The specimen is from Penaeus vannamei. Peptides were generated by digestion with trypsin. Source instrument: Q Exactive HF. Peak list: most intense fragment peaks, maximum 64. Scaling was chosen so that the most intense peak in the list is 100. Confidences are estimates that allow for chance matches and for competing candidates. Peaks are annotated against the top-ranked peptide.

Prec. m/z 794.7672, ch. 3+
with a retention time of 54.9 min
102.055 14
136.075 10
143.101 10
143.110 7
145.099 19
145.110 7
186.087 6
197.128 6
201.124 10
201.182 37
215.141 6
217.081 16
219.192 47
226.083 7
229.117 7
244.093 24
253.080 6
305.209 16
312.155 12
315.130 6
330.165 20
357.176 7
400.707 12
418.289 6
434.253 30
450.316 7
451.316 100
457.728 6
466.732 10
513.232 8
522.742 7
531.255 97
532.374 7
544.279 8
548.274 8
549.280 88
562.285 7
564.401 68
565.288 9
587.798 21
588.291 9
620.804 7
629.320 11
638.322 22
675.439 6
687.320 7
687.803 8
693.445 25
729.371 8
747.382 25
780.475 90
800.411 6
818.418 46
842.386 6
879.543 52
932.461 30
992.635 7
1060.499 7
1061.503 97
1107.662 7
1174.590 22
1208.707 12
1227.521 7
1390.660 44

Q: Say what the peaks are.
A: 102.055 imm(E); 186.087 AN internal; 197.128 IT-H2O internal; 201.124 DI-CO internal; 215.141 IT internal; 217.081 TD internal; 226.083 NE-H2O internal; 229.117 DI internal; 244.093 NE internal; 305.209 tag ion; 312.155 ITD-H2O internal; 315.130 ANE internal; 330.165 ITD internal; 357.176 NEI internal; 434.253 b1; 451.316 y1; 513.232 PTANE internal; 549.280 b2; 564.401 y2; 675.439 y3-H2O; 693.445 y3; 729.371 b4-H2O; 747.382 b4; 780.475 y4; 800.411 b5-H2O; 818.418 b5; 879.543 y5; 932.461 b6; 992.635 y6; 1061.503 b7; 1107.662 y7; 1174.590 b8; 1208.707 y8; 1390.660 b10

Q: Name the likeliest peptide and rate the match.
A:
1) [iTRAQ8plex]-EDPTANEITDIVSELK[iTRAQ8plex] (0.99)

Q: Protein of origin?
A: Caspase 4 (C7M84_020513, A0A423SBU4), residues 311 to 326.

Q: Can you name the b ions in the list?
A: b1, b2, b4, b5, b6, b7, b8 and b10.